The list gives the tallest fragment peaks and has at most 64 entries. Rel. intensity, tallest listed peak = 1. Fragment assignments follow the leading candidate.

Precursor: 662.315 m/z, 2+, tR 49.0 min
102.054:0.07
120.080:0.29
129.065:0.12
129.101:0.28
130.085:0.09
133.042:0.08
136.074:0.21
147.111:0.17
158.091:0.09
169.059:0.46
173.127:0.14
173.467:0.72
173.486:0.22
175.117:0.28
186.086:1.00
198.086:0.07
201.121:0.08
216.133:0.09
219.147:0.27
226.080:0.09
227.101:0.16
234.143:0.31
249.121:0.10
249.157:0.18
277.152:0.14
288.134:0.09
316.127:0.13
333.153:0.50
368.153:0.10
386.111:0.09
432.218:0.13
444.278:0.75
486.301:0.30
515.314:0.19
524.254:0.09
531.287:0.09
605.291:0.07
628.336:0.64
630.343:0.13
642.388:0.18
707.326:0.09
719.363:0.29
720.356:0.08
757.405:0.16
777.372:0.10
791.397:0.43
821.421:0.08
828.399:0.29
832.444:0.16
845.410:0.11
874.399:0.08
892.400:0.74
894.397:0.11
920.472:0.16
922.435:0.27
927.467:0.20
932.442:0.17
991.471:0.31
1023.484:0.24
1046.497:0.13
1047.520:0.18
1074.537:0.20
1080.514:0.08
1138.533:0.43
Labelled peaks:
147.111 → y1
234.143 → y2
444.278 → y4
515.314 → y5
630.343 → y6
777.372 → y7
892.400 → y8
991.471 → y9
1138.533 → y10
186.086 → b2
333.153 → b3
432.218 → b4
129.101 → y1-18
130.085 → y1-17
216.133 → y2-18
828.399 → y8-64
927.467 → y9-64
1074.537 → y10-64
169.059 → b2-17
316.127 → b3-17
158.091 → a2
173.127 → internal LS-28
201.121 → internal LS
120.080 → Imm-F
Sequence: GQFVDM[Oxidation]DAPLSK [50%]; GQFVDM[Oxidation]DAPISK [50%]
I/L variants: identical fragment masses.
Precursor neutral mass: 1322.615 Da

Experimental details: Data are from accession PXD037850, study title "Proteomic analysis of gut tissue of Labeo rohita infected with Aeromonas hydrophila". Derived from Labeo rohita. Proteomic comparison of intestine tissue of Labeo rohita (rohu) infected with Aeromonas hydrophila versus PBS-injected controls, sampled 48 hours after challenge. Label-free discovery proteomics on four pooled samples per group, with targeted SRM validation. SDS lysis, FASP trypsin digestion, C18 tip cleanup; 1 ug peptides on Easy-nLC 1200 with Orbitrap Fusion, 120 min gradient, DDA, label-free quantification. The sample: material: intestine tissue; treatment: vehicle (PBS injection); time: 48 hours post infection. Protease: trypsin. Setup: Orbitrap Fusion, HCD.